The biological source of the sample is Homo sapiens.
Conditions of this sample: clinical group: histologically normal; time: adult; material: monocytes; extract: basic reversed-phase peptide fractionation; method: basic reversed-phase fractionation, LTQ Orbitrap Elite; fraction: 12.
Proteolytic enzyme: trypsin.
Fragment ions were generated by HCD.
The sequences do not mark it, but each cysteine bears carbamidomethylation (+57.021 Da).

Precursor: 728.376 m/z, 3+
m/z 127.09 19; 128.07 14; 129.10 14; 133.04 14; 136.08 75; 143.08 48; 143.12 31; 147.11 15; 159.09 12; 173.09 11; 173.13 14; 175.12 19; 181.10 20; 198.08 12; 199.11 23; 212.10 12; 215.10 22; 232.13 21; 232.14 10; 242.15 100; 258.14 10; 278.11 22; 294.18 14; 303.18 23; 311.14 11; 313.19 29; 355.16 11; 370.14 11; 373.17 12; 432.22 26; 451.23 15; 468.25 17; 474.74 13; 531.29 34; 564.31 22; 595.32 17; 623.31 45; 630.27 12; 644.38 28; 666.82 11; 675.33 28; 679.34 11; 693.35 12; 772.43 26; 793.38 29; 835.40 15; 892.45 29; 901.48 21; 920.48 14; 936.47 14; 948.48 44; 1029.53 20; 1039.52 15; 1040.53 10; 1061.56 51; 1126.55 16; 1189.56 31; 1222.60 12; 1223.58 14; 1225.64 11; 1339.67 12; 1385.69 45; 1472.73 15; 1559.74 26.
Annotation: immonium C(cam) (133.04); b1 (143.08); y1 (175.12); y2 (232.14); b2 (242.15); y3 (303.18); b3 (313.19); y4 (432.22); y5 (531.29); y6 (644.38); y12(2+) (693.35); y7 (772.43); y8 (901.48); y9 (1029.53); y10 (1189.56); y12 (1385.69); y13 (1472.73); y14 (1559.74)
Best candidate: (carb)-VVAPTISSPVCQEQLVEAGR, secure
Mods: carbamylation on the N-terminus
Monoisotopic mass: 2182.1052 Da
Bonds covered: 16 of 19
Taxon: Homo sapiens